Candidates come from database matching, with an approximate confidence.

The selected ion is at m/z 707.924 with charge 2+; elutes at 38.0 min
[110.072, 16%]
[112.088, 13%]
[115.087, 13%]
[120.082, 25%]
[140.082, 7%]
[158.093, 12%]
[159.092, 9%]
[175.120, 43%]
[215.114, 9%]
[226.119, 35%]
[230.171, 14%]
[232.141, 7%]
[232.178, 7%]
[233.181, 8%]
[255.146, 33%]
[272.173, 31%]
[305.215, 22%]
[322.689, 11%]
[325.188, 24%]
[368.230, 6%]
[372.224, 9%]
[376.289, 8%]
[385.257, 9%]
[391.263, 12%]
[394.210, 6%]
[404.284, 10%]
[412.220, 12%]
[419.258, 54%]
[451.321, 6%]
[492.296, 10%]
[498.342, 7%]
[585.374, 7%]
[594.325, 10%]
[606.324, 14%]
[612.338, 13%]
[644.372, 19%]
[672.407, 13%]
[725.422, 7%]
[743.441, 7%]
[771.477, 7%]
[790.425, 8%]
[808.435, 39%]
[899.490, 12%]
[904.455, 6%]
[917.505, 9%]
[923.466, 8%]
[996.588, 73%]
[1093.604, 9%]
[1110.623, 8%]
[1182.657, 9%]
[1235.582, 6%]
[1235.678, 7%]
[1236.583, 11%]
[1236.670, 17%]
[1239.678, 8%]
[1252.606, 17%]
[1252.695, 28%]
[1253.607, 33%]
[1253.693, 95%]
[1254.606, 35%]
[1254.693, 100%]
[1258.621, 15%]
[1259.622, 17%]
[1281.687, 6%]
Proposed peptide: [+304.2071]-NPQVSSLLPR - almost certain
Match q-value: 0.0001
Residues the ladder does not order: P2-Q3
Ion assignments:
112.088	R-NH3 immonium
158.093	y1-NH3
175.120	y1
255.146	y2-NH3
272.173	y2
305.215	intact tag
325.188	int PQV
368.230	y3-NH3
385.257	y3
391.263	a1
412.220	int PQVS
419.258	b1
498.342	y4
585.374	y5
612.338	int PQVSSL
644.372	b3
672.407	y6
743.441	b4
771.477	y7
899.490	b6-H2O
917.505	b6
996.588	y9

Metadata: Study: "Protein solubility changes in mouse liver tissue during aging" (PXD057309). Sample: Mus musculus. The sample: run type: fraction series; material: liver; fraction: 48. Enzyme: trypsin. The instrument was Orbitrap Exploris 480, and the fragmentation method was HCD.